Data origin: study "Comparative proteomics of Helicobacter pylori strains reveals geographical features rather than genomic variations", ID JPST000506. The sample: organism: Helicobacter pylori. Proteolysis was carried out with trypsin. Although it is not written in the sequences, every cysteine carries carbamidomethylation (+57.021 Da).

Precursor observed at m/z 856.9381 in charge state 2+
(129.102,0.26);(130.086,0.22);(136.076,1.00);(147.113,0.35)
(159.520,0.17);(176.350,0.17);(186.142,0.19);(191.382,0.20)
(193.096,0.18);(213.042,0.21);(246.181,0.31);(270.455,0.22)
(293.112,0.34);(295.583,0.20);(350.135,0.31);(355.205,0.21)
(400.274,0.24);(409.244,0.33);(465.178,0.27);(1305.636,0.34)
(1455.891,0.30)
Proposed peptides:
- YEGINSHNLYLYVK: 0.90
Modified residues: none; Formula: C80H117N19O23; Monoisotopic mass: 1711.8570 Da; Mass error: +2.7 ppm; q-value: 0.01; From protein: Large ribosomal subunit protein uL4 (rplD, Q9ZJR5); Residues: 23-36; Measured neutral mass: 1711.862 Da
Ion assignments:
(129.102,0.26) = y1-H2O;(130.086,0.22) = y1-NH3;(136.076,1.00) = Y immonium;(147.113,0.35) = y1
(159.520,0.17) = n/a;(176.350,0.17) = n/a;(186.142,0.19) = n/a;(191.382,0.20) = n/a
(193.096,0.18) = n/a;(213.042,0.21) = n/a;(246.181,0.31) = y2;(270.455,0.22) = n/a
(293.112,0.34) = b2;(295.583,0.20) = n/a;(350.135,0.31) = b3;(355.205,0.21) = n/a
(400.274,0.24) = n/a;(409.244,0.33) = y3;(465.178,0.27) = n/a;(1305.636,0.34) = n/a
(1455.891,0.30) = n/a